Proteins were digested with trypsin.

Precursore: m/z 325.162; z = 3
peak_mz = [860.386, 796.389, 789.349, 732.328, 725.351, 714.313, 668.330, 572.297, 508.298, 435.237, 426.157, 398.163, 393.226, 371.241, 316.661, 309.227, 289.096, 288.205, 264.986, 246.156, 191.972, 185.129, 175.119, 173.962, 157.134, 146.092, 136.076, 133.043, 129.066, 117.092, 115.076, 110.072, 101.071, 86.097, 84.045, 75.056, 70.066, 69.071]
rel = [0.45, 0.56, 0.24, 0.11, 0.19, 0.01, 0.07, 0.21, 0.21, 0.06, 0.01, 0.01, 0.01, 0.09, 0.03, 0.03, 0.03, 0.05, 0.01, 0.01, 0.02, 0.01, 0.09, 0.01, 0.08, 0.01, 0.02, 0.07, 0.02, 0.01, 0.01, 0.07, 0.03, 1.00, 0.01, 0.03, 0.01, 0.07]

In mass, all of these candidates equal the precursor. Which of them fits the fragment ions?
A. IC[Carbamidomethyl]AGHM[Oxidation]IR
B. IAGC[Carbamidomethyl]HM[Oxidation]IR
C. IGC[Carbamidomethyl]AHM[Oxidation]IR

B. Match counts for b and y ions: 5 for A, 8 for B and 5 for C.

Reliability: 0.99
Assigned peaks: [(86.097, "imm(L/I)"), (796.389, "y7-CH4SO"), (860.386, "y7"), (789.349, "y6"), (508.298, "y4-CH4SO"), (572.297, "y4"), (725.351, "y6-CH4SO"), (732.328, "y5"), (175.119, "y1"), (371.241, "y3-CH4SO"), (157.134, "a2"), (668.330, "y5-CH4SO"), (110.072, "imm(H)"), (133.043, "imm(C(cam))"), (435.237, "y3"), (288.205, "y2"), (101.071, "internal-AG-CO"), (289.096, "internal-AGC[Carbamidomethyl]"), (129.066, "internal-AG"), (185.129, "b2"), (426.157, "internal-AGC[Carbamidomethyl]H")]